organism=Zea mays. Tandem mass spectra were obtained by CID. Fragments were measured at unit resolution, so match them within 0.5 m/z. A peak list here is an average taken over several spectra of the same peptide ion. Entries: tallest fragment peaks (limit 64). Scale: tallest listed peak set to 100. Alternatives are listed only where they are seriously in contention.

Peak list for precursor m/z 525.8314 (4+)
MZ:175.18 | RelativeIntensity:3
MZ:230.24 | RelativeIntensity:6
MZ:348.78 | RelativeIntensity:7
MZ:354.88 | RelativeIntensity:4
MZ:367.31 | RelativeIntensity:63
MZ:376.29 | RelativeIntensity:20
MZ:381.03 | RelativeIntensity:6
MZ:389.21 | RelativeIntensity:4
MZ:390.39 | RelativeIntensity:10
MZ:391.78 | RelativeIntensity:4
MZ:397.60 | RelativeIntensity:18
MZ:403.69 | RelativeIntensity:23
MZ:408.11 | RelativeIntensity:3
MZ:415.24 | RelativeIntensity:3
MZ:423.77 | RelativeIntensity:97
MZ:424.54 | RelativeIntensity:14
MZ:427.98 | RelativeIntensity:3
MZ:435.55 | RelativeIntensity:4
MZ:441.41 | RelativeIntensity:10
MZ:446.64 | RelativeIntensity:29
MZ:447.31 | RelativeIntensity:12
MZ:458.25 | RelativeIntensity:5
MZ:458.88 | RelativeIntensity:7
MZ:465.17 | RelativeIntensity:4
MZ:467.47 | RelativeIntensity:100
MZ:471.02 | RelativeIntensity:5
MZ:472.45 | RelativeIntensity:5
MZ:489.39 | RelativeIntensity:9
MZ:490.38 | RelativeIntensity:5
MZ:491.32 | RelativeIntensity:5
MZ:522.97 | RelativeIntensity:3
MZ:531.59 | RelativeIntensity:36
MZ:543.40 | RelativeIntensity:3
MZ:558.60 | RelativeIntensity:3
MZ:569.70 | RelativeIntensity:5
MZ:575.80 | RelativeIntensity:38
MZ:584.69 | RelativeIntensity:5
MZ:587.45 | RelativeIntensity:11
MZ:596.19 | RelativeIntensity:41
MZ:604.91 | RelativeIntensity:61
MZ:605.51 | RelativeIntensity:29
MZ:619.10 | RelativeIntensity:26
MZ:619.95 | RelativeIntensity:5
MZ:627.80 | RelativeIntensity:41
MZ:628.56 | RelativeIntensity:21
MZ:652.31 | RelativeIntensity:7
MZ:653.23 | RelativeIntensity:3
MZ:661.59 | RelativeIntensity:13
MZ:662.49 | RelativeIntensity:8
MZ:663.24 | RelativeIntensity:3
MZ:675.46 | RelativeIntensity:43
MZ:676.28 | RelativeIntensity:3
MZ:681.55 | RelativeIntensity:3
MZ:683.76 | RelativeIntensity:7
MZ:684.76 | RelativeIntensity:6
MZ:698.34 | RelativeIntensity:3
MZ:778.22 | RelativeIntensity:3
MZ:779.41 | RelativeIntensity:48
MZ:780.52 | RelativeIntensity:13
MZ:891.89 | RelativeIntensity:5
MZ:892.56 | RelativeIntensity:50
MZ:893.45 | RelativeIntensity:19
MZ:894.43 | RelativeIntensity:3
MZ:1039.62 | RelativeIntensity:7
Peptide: [+229.1629]-YLSSVLFQSIK[+229.1629]K[+229.1629] (firm, 99%)
Molecular formula: C91[13C]12H169N18[15N]3O24 | Calculated mass: 2099.2963 Da | Bonds covered: 7 of 11 | Protein: Cysteine synthase (P80608) | Position in protein: 305-316 | Residues the ladder does not order: Y1-V5
Fragment matches: y1 = 376.29 | y2(2+) = 367.31 | y3(2+) = 423.77 | y4(2+) = 467.47 | y5(2+) = 531.59 | y6(2+) = 604.91 | y6(3+) = 403.69 | y7(2+) = 661.59 | y7(3+) = 441.41 | b5 = 779.41 | b5(2+) = 390.39 | b6 = 892.56 | b6(2+) = 446.64 | b7 = 1039.62 | b9(2+) = 627.80 | b9-H2O(2+) = 619.10 | b10-H2O(2+) = 675.46 | b5 isotope = 780.52 | b6 isotope = 893.45